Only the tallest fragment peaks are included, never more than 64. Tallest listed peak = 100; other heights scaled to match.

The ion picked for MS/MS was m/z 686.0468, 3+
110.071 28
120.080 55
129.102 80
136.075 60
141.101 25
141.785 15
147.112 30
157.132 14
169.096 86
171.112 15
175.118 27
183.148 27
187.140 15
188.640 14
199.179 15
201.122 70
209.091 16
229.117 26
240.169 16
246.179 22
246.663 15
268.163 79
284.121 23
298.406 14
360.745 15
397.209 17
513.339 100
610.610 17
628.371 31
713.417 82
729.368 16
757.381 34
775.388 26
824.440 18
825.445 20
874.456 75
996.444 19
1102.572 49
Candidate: KPEGIYSVIDLQAEPAVVK
Probability correct: 90%
Could also be: -
Molecular formula: C94H154N22O29
Theoretical neutral mass: 2055.1252 Da
Mass error: -3.2 ppm
Cleavages seen: 7 of 18
Protein: Small ribosomal subunit protein bS6 (rpsF, Q9X8U2)
Protein positions: 55-73
Protein's organism: Streptomyces coelicolor
Measured neutral mass: 2055.119 Da
Stretches of unproven order: K1-S7, I9-D10, L11-Q12, A13-E14, P15-V17
Annotation: y1-H2O 129.10, immonium Y 136.08, y1 147.11, b3-H2O 2+ 169.10, internal GI 171.11, internal ID-CO 201.12, internal ID 229.12, y2 246.18, internal PAV 268.16, internal PEG 284.12, internal PEGI 397.21, y5 513.34, y7 713.42, b7-H2O 757.38, b7 775.39, y8-NH3 824.44, b8 874.46, b10 1102.57

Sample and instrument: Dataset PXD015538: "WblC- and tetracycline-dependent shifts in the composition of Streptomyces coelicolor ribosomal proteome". The biological material was derived from Streptomyces coelicolor A3(2). Sample details: strain: A3(2); material: 70S ribosome fraction; genotype: wblC deletion mutant; treatment: tetracycline; dose: 0.25 µg/ml; time: 2 h. The proteins had been digested by trypsin. The mass spectrometer used was Q Exactive, with HCD as the fragmentation method.